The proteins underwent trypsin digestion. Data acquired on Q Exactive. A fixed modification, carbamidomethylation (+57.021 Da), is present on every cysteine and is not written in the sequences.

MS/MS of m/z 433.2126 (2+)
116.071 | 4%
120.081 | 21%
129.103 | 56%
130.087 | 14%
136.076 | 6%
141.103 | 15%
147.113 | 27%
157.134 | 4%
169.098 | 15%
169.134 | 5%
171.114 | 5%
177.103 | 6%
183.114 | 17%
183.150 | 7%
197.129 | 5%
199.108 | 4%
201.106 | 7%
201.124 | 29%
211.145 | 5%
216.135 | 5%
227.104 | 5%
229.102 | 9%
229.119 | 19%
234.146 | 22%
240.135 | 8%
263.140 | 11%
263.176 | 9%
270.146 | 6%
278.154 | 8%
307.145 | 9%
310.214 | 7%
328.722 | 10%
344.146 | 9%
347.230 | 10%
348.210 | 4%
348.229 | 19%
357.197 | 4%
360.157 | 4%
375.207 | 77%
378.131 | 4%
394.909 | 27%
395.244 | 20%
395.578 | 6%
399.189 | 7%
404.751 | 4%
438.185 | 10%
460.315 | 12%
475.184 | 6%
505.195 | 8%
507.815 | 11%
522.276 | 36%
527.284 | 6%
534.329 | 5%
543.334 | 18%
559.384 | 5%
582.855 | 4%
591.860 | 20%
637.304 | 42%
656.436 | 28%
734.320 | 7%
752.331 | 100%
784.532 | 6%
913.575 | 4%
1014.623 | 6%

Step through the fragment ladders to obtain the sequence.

For precursor m/z 433.2126 and charge 2+: neutral mass 864.411 Da.

y ladder as read from the C-terminus, with water plus a proton (19.018) as the base:
y1 147.113: +128.095 = K
y2 278.154: +131.041 = M
y3 375.207: +97.053 = P
y4 522.276: +147.069 = F
y5 637.304: +115.028 = D
y6 752.331: +115.027 = D
Subtract the last y ion from the whole peptide (MH+): 113.09 = L/I

b series, N-terminal residue first, counted from a proton (1.007):
b2 229.119: +228.112 = a gap that may be D + L/I, or E + V, or M + P (this step gives no order)
b3 344.146: +115.027 = D

Sequence matched: LDDFPMK (theoretical mass 864.405 Da). Caveat: nothing in these steps tells L from I.

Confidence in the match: very strong, 99%
Assigned peaks: 752.33 = y6, 375.21 = y3, 129.10 = y1-H2O, 637.30 = y5, 522.28 = y4, 201.12 = a2, 147.11 = y1, 120.08 = F immonium, 229.12 = b2, 130.09 = y1-NH3, 344.15 = b3, 229.10 = int(PM), 278.15 = y2, 734.32 = y6-H2O, 201.11 = int(PM-CO), 475.18 = int(DDFP), 378.13 = int(DDF), 360.16 = int(DFP), 357.20 = y3-H2O